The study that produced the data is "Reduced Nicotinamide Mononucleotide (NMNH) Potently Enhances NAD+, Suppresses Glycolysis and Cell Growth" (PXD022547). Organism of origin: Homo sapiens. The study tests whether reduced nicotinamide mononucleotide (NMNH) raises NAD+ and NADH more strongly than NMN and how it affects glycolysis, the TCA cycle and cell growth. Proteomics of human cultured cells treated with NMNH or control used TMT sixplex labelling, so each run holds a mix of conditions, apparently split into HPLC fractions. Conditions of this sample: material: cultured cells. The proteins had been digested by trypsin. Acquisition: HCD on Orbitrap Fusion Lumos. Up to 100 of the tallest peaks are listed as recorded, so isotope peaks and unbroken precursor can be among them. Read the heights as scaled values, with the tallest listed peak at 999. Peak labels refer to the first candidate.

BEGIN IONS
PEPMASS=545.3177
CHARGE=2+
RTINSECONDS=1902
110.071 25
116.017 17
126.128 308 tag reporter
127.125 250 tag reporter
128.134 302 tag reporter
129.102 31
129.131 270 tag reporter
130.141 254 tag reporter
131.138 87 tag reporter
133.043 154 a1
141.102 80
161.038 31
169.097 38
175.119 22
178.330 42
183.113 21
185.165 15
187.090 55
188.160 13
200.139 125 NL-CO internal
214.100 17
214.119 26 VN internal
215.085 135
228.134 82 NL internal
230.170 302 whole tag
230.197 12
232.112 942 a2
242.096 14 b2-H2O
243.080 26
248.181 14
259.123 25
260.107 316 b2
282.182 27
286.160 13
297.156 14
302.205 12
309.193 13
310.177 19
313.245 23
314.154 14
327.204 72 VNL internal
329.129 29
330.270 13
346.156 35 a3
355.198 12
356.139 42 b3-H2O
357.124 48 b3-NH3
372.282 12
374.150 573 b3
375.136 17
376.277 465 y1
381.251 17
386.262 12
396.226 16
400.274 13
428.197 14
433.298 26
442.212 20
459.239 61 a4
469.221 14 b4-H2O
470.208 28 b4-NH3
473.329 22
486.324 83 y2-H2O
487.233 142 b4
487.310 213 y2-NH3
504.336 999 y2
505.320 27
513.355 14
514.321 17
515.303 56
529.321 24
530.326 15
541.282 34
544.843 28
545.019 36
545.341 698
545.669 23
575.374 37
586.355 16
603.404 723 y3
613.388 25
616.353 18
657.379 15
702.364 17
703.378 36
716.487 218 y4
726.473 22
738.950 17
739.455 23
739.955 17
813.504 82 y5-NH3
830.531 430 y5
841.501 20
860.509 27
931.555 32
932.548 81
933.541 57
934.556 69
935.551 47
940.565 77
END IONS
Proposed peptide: C[Carbamidomethyl]VNLVQK[TMT6plex]
Est. probability: 0.99
Alternative assignments: none
Monoisotopic mass: 1088.6215 Da; Intensity explained: 75%; Cleavages seen: 5 of 6; Organism: Homo sapiens; Observed mass: 1088.621 Da